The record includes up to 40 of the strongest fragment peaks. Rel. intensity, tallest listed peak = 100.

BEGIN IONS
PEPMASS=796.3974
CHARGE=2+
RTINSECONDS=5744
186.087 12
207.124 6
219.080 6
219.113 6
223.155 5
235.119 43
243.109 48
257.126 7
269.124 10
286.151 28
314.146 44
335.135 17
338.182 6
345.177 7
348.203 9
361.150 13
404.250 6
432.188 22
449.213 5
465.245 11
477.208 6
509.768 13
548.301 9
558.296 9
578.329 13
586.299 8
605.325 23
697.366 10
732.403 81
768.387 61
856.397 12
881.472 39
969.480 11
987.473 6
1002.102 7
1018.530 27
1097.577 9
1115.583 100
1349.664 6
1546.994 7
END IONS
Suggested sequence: GANAYPHLYGGSSGLK [firm, 99%]
PTMs: none; Calculated mass: 1590.7791 Da; Precursor error: +0.7 ppm; Share of listed intensity explained: 67%; Bond coverage: 9 of 15; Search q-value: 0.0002; Source protein: Chlorosome protein E (csmE, Q46386); Residues: 45-60; Precursor neutral mass: 1590.780 Da; Termini: one end was not made by the enzyme
Assignments:
186.087,int(AN)
207.124,int(PH-CO)
235.119,int(PH)
243.109,b3
257.126,int(ANA)
286.151,a4
314.146,b4
345.177,int(SSGL)
348.203,int(PHL)
404.250,y4
449.213,a5
477.208,b5
509.768,y10^2+
548.301,y6
558.296,y11^2+
605.325,y7
768.387,y8
881.472,y9
987.473,b9
1018.530,y10
1097.577,y11-H2O
1115.583,y11

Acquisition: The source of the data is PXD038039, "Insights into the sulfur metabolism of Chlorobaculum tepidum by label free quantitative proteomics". Sample from Chlorobaculum tepidum TLS. Enzymatic digestion was performed using trypsin. Precursor fragmentation: HCD.